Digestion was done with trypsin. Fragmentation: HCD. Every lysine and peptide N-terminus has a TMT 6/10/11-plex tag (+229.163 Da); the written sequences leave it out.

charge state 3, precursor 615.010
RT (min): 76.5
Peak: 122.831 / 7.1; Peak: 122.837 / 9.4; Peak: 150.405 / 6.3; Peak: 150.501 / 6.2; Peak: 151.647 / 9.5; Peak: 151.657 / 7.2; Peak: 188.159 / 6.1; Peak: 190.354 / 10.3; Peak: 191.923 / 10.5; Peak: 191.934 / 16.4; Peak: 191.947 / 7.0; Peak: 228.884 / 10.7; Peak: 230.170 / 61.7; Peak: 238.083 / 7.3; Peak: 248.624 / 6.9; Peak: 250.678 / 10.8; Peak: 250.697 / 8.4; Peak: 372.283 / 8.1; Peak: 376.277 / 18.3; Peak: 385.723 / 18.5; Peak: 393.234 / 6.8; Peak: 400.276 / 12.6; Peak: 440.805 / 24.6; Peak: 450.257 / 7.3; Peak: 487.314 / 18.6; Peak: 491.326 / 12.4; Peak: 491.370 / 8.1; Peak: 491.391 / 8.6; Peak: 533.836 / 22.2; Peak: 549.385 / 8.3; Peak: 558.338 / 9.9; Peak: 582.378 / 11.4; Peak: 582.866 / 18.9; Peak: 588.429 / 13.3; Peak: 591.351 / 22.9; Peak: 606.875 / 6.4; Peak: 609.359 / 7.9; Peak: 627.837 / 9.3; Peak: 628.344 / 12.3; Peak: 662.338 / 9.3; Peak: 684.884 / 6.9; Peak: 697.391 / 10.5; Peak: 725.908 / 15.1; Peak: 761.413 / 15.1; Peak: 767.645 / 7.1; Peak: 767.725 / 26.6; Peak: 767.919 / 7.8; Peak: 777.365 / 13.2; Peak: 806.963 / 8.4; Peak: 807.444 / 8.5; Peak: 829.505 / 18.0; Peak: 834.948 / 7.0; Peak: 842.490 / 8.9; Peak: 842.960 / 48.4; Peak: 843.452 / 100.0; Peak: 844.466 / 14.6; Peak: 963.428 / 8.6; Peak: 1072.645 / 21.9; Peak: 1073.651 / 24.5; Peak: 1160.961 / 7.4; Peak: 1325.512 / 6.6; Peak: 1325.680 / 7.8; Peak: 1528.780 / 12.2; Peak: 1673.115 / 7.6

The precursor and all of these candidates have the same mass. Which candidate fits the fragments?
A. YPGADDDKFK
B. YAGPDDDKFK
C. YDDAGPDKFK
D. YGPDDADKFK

Answer: D

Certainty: high
Fragment matches: cleaved tag = 230.17, y1+ = 376.28, b1+ = 393.23, y3++ = 440.81, b2+ = 450.26, y5++ = 533.84, y6++ = 591.35, b4+ = 662.34, y8++ = 697.39, y9++ = 725.91, b5+ = 777.37, b7+ = 963.43